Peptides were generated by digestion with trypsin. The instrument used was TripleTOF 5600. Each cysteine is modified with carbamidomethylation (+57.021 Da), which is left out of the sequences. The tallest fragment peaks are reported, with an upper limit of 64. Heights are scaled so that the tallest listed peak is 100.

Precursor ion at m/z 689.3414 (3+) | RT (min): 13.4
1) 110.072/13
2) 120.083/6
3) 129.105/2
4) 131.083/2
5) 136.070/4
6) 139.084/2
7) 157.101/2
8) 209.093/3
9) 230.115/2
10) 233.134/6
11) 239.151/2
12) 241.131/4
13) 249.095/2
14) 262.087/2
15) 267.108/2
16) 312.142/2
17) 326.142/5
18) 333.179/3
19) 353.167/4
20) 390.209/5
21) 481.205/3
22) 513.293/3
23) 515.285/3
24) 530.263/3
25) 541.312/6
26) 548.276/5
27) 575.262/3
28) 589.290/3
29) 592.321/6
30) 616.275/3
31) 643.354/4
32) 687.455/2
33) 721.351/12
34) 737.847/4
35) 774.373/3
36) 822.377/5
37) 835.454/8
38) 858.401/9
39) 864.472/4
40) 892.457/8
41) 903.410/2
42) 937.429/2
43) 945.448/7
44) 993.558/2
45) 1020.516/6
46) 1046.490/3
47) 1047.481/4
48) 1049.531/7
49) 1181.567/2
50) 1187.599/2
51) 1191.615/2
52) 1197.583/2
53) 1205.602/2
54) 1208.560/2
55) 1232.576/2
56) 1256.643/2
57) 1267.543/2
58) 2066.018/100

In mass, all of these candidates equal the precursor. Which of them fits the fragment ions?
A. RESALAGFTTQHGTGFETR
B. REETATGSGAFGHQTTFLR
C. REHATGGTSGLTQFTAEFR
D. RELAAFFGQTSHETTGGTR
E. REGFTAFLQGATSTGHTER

Pick D, RELAAFFGQTSHETTGGTR. For the b and y ions, the match counts are 0 for A, 0 for B, 1 for C, 11 for D and 0 for E.

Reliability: very high, 99%
Assigned peaks: Imm-H (110.072), Imm-F (120.083), y(4) (390.209), b(5) (541.312), y(12)++ (616.275), y(7) (721.351), b(13)++ (737.847), b(7) (835.454), y(8) (858.401), a(8) (864.472), b(8) (892.457), b(18)-H2O++ (937.429), y(9) (945.448), b(9) (1020.516), y(10) (1046.490)